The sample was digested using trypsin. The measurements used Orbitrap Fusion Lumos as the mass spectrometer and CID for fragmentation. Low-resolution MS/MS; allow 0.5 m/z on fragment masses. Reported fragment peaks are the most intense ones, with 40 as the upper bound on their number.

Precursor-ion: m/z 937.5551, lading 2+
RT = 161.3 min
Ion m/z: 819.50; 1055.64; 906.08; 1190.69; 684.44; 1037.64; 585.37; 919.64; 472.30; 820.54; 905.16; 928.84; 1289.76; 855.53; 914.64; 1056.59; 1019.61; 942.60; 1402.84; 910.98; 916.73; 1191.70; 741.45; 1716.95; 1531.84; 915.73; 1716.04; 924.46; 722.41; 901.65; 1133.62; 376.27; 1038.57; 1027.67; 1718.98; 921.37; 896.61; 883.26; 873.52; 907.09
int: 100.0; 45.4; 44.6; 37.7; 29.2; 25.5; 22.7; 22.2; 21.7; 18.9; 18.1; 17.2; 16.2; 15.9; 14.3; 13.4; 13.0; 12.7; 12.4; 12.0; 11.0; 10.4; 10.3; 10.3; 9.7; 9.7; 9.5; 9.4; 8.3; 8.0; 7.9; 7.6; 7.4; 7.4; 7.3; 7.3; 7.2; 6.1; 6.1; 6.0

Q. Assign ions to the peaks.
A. 376.27 is y1 +K[TMT6plex], 722.41 is y5, 819.50 is y6 +P, 1019.61 is y8 +SL, 1133.62 is y9 +N, 1190.69 is y10 +G, 1289.76 is y11 +V, 1402.84 is y12 +L, 1531.84 is y13 +E, 472.30 is b2 +[TMT6plex]-LE, 585.37 is b3 +L, 684.44 is b4 +V, 741.45 is b5 +G, 855.53 is b6 +N, 942.60 is b7 +S, 1055.64 is b8 +L, 924.46 is b7-H2O, 1037.64 is b8-H2O, 1027.67 is a8, 914.64 is y7-H2O or a7, 928.84 is precursor-H2O 2+, 820.54 is y6 iso1, 1056.59 is b8 iso1

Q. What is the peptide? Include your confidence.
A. [TMT6plex]-LELVGNSLPGTTSK[TMT6plex] (prob. 0.99)

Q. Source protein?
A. Protein Niban 2 (Niban2, Q8R1F1), residues 132 to 145.

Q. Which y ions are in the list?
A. y1, y5, y6, y8, y9, y10, y11, y12 and y13.

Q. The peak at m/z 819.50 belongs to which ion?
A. m/z 819.50 corresponds to y6, i.e. the last 6 residues (PGTTSK), charge 1+.